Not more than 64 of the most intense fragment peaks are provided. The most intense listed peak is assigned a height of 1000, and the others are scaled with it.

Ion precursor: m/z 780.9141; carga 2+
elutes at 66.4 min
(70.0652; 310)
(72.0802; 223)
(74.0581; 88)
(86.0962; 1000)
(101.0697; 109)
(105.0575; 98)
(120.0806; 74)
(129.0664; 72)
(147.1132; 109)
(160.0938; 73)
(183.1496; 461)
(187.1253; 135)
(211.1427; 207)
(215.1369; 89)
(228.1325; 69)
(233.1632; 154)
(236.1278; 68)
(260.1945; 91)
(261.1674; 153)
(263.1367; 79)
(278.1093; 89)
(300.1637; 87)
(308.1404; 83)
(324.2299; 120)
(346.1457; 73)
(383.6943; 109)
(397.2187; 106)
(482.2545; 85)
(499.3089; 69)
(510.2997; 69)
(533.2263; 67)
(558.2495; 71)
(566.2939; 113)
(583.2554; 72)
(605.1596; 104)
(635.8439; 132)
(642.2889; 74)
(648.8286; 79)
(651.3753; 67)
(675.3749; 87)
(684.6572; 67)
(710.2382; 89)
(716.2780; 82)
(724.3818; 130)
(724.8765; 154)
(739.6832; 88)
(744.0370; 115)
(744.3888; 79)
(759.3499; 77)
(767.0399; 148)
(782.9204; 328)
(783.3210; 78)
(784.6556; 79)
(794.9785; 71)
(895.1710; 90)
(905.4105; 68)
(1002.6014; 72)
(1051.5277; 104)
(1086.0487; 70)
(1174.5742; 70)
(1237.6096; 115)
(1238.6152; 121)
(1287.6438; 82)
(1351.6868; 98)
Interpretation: LPLWEEYQELLK
Estimated probability: 99%
Mods: none | Elemental formula: C75H113N15O21 | Intensity explained: 39% | Cleavages seen: 7 of 11 | Protein's organism: Methylotuvimicrobium alcaliphilum | Measured neutral mass: 1559.814 Da
Marked peaks:
| m/z | ion |
|---|---|
| 70.0652 | imm. P |
| 86.0962 | imm. L/I |
| 101.0697 | imm. Q |
| 147.1132 | y1 |
| 183.1496 | a2 |
| 211.1427 | b2 |
| 260.1945 | y2 |
| 324.2299 | b3 |
| 397.2187 | y6 2+ |
| 510.2997 | b4 |
| 724.3818 | y11 2+ |
| 1051.5277 | y8 |
| 1237.6096 | y9 |
| 1238.6152 | y9 isotope |

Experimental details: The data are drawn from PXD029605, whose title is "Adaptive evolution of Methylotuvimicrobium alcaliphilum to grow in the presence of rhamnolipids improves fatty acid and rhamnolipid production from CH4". Biological source: Methylotuvimicrobium alcaliphilum 20Z. Digestion enzyme: trypsin. Mass spectrometer: 6550 iFunnel Q-TOF LC/MS.